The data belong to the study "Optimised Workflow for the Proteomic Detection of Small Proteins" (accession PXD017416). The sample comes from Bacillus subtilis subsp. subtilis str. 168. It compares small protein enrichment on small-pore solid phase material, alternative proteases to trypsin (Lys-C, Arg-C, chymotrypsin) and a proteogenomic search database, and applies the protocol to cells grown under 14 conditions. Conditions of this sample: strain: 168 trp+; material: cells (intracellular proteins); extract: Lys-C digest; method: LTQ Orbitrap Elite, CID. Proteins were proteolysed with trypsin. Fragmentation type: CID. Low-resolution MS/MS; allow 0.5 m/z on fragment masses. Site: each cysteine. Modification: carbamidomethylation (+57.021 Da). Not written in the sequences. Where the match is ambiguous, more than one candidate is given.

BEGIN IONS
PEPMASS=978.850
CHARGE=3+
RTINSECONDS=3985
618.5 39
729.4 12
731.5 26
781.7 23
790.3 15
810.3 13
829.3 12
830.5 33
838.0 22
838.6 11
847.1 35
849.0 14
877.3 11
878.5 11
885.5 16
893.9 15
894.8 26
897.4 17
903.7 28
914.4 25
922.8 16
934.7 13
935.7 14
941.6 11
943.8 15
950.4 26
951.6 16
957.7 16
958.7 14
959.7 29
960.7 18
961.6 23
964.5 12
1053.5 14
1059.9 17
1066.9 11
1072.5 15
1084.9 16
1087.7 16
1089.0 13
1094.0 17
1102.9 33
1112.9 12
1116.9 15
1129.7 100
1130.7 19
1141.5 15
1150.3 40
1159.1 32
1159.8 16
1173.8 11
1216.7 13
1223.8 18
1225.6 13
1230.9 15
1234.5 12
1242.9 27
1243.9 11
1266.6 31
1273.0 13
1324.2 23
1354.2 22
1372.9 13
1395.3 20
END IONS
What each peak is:
y6 618.5
y7 +L 731.5
y8 +V 830.5
y9 +E 959.7
y10 +L 1072.5
y11 +G 1129.7
b16^2+ 847.1
b17^2+ +I 903.7
b20^2+ +GLE 1053.5
b21^2+ +V 1102.9
b22^2+ +L 1159.1
b23^2+ +D 1216.7
b24^2+ +V 1266.6
y9-18 941.6
b22-18^2+ 1150.3
y12 or y24^2+ 1242.9
y9 isotope 960.7
y11 isotope 1130.7
Candidate: VHDVEQGSTILLDDGLIGLEVLDVDAAK (strong)
Molecular formula: C128H212N32O46; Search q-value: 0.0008; Precursor neutral mass: 2933.528 Da; Specificity: one end was not made by the enzyme; Stretches of unproven order: V1-L16, D25-K28